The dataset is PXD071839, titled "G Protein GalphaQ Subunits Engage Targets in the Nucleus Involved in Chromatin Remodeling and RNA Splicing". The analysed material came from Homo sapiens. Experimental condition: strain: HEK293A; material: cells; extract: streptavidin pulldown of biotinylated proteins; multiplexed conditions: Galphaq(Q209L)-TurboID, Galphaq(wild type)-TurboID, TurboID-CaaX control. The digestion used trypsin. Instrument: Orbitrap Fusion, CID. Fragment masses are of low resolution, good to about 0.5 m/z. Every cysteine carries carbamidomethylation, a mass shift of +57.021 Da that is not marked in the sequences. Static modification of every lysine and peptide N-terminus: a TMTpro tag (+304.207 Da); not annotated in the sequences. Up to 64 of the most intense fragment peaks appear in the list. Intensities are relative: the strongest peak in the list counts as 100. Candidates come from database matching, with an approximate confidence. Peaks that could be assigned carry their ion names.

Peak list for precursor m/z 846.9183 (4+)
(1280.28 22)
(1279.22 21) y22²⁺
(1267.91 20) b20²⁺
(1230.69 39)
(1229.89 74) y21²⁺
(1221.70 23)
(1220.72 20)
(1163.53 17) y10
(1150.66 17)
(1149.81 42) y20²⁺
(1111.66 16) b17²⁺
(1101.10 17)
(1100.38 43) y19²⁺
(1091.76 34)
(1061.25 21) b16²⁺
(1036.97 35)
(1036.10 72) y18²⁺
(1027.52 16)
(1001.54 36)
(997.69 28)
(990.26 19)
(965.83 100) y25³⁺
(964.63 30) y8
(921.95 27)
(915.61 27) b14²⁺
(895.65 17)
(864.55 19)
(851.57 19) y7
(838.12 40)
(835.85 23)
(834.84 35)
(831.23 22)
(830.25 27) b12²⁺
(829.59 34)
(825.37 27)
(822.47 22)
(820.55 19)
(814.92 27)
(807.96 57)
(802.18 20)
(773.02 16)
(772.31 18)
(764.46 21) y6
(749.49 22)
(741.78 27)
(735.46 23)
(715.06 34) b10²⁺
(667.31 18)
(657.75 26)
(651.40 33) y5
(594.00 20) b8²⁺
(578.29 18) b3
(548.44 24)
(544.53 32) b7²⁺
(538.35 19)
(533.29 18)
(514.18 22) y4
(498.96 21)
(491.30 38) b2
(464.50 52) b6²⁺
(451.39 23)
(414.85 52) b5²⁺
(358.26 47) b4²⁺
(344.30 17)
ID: ADSHLVCVQNDDGNYQTQAISIHNQPR
Match confidence: 0.99
Lower-ranked matches: none
Intensity explained: 48%
Cleavages seen: 18 of 26
Protein match: Zinc finger FYVE domain-containing protein 9 (ZFYVE9, O95405)
Position in protein: 1169-1195